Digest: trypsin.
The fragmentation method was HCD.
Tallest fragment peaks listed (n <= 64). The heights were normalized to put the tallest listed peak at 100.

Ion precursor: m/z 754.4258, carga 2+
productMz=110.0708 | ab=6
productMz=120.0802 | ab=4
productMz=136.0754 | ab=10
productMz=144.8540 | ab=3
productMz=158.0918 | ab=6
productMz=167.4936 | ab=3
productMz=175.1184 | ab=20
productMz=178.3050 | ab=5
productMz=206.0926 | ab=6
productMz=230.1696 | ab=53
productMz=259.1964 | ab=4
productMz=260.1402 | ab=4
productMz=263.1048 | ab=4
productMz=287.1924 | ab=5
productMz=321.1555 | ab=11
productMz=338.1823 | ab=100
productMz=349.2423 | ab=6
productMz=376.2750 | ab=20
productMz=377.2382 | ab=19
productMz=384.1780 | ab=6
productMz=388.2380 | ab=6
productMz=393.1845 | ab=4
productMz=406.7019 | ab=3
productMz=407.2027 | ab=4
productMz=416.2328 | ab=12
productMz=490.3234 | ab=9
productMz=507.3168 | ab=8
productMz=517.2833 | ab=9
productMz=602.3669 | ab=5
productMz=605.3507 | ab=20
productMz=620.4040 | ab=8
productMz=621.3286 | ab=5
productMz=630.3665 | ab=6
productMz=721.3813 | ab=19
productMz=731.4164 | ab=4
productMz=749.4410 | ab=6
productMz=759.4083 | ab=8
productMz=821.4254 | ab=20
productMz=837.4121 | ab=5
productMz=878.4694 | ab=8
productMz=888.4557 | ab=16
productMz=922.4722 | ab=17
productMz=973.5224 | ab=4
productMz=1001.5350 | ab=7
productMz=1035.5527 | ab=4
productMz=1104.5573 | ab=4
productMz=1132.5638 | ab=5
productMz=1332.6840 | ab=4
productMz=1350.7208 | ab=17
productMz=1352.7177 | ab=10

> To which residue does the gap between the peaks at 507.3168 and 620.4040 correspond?
The residue matching the gap of 113.0872 is leucine or isoleucine (L/I), residue mass 113.0841.

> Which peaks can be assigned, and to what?
y1 (376.2750), y2 (507.3168), y3 (620.4040), y4 (749.4410), b1 (287.1924), b2 (416.2328), b3 (517.2833), b4 (630.3665), b5 (759.4083), b6 (888.4557), b7 (1001.5350), b8 (1132.5638), a1 (259.1964), a2 (388.2380), a4 (602.3669), a5 (731.4164), tag ion (230.1696)

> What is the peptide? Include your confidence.
[+229.1629]-GETLEELMK[+229.1629]
Reliability: 0.99

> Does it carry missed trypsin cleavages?
No.

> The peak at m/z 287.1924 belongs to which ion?
Peak m/z 287.1924 -> b1: the first residue (G), charge 1+.

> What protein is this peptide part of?
Plastin-3 (PLS3, P13797, Homo sapiens), residues 258 to 266; it is shared, with other genes numbering 1.

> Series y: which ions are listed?
y1, y2, y3 and y4.